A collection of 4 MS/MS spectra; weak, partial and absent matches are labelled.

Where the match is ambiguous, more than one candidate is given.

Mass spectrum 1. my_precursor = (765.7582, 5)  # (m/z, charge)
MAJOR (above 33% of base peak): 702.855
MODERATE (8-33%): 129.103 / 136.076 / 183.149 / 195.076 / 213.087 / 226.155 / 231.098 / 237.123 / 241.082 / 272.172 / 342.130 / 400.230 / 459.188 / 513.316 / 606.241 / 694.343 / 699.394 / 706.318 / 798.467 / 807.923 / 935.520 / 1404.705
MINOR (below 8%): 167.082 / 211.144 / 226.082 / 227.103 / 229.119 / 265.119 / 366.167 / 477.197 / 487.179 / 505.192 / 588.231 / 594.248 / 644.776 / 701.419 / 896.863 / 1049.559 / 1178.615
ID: EETYTPKPETDEM[Oxidation]NEVETAPIPEENHVWLQPR
Certainty: 90%
Not ruled out: -
Modifications: oxidation on M13
Observed mass: 3823.755 Da
Residues the ladder does not order: E1-A19, P20-I21, P22-E23, P31-R32
What each peak is: 702.855 y_11++; 699.394 y_5; 807.923 y_13++; 136.076 immonium Y; 183.149 internal-PI-CO; 1404.705 y_11; 798.467 y_6; 226.155 internal-PK; 606.241 b_5-H2O; 272.172 y_2; 342.130 b_3-H2O; 237.123 internal-TY-CO; 231.098 a_2; 241.082 b_2-H2O; 513.316 y_4; 694.343 y_11-NH3++; 706.318 internal-PEENHV; 400.230 y_3; 935.520 y_7; 265.119 internal-TY; 227.103 internal-PE; 505.192 b_4-H2O; 1178.615 y_9; 366.167 internal-TYT; 1049.559 y_8; 211.144 internal-PI; 896.863 b_15-H2O++; 229.119 internal-EV

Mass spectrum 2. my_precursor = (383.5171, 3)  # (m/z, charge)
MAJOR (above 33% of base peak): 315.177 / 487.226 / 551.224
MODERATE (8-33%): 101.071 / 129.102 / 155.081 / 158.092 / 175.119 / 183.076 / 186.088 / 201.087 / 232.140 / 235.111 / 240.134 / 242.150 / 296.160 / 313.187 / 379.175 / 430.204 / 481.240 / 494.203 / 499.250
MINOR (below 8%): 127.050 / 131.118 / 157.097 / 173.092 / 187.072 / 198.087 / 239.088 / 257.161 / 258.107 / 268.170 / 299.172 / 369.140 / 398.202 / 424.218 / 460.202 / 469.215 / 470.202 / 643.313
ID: EALQGVGDM[Oxidation]GR
Certainty: 99%
Not ruled out: -
Modifications: oxidation on M9
Observed mass: 1147.529 Da
Residues the ladder does not order: E1-A2, L3-G5
What each peak is: 487.226 y_5-CH4SO; 551.224 y_5; 315.177 y_3-CH4SO; 379.175 y_3; 129.102 internal-GV-CO; 232.140 y_2; 481.240 b_5-H2O; 296.160 b_3-H2O; 242.150 internal-LQ; 430.204 y_4-CH4SO; 201.087 b_2; 499.250 b_5; 101.071 immonium Q; 183.076 b_2-H2O; 158.092 y_1-NH3; 494.203 y_4; 313.187 internal-ALQ; 175.119 y_1; 186.088 internal-QG; 424.218 b_4-H2O; 299.172 internal-LQG; 643.313 y_7-CH4SO; 173.092 a_2; 157.097 internal-GV

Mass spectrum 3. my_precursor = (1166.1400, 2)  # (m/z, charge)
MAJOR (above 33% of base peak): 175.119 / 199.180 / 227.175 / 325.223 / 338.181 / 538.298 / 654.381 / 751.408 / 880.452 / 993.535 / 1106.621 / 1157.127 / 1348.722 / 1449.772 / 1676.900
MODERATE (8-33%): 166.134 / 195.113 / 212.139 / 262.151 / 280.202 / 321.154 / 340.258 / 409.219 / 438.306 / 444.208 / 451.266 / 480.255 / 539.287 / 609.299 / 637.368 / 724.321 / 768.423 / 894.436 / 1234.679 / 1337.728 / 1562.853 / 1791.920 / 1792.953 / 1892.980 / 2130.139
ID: [Acetyl]-GIILTDNLTNQLIENVSIYR
Certainty: 90%
Not ruled out: -
Modifications: acetylation on the N-terminus
Observed mass: 2330.265 Da
Residues the ladder does not order: G1-L4
What each peak is: 880.452 y_7; 538.298 y_4; 751.408 y_6; 1449.772 y_12; 993.535 y_8; 1676.900 y_14; 227.175 internal-II; 1106.621 y_9; 175.119 y_1; 199.180 internal-II-CO; 338.181 y_2; 1348.722 y_11; 1157.127 precursor-H2O++; 637.368 y_5; 1562.853 y_13; 1234.679 y_10; 451.266 y_3; 1892.980 y_16; 1791.920 y_15; 195.113 b_2-H2O; 340.258 internal-IIL; 444.208 internal-LTDN; 321.154 y_2-NH3

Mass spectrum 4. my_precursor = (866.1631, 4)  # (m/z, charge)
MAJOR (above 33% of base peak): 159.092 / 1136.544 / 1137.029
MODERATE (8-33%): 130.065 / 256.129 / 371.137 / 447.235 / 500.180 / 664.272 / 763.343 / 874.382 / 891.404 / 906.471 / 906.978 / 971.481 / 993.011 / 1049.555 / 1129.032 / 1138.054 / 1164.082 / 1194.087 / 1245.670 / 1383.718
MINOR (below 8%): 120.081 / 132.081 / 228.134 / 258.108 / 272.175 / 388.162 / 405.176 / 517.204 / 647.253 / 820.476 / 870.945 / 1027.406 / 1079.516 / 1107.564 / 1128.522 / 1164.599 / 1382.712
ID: QMQEFVQWLNSEEAMN[Deamidated]LHPVEFAALAHYK
Certainty: 50%
Not ruled out: QMQEFVQWLN[Deamidated]SEEAMNLHPVEFAALAHYK, 40%
The fragments leave the site open.
Observed mass: 3460.623 Da
What each peak is (first sequence): 159.092 immonium W; 1136.544 y_20++; 1245.670 y_11; 891.404 b_7; 1049.555 y_9; 763.343 b_6; 500.180 b_4-NH3; 371.137 b_3-NH3; 664.272 b_5; 447.235 y_3; 971.481 y_17++; 874.382 b_7-NH3; 1383.718 y_12 isotope; 405.176 internal-QEF; 1382.712 y_12; 1079.516 y_19++; 120.081 immonium F; 517.204 b_4; 388.162 b_3; 647.253 b_5-NH3; 228.134 internal-VQ; 258.108 internal-QE

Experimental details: Organism: Homo sapiens. The proteins had been digested by trypsin. MS/MS fragmentation: HCD.